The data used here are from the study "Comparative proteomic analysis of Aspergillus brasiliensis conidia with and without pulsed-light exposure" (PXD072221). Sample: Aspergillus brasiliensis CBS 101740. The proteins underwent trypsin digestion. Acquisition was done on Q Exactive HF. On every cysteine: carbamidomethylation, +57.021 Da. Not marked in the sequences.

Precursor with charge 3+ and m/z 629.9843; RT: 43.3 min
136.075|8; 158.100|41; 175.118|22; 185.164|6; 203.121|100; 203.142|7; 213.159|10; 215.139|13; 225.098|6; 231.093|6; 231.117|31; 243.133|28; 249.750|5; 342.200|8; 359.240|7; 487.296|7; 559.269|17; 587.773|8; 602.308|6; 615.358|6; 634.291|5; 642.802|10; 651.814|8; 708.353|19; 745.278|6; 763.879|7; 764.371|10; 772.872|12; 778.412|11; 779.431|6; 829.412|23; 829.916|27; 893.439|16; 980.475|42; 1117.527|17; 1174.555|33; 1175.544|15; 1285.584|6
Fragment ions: 136.08 (Imm-Y) | 175.12 (y1) | 185.16 (internal VI-28) | 203.12 (a2) | 213.16 (internal VI) | 215.14 (internal IE-28) | 225.10 (internal HS) | 231.12 (b2) | 243.13 (internal IE) | 342.20 (internal VIE) | 359.24 (y3) | 487.30 (y4) | 559.27 (y9(2+)) | 587.77 (y10(2+)) | 615.36 (y5) | 642.80 (y11-18(2+)) | 651.81 (y11(2+)) | 708.35 (y12(2+)) | 763.88 (y13-18(2+)) | 764.37 (y13-17(2+)) | 772.87 (y13(2+)) | 778.41 (y6) | 829.41 (y14(2+)) | 829.92 (y14(2+) 13C) | 893.44 (y7) | 980.48 (y8) | 1117.53 (y9) | 1174.56 (y10) | 1285.58 (y11-17)
First choice: MVIEIQGHSDYQQAIR
Certainty: firm
Runners-up: none in contention
PTMs: none | Elemental formula: C81H130N24O26S | Calculated mass: 1886.9309 Da | Precursor error: +0.1 ppm | Explained intensity: 84% | Bond coverage: 13 of 15 | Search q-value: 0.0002 | Organism: Aspergillus brasiliensis | Measured neutral mass: 1886.931 Da | Order not fixed by the main ion series: M1-V2, A14-I15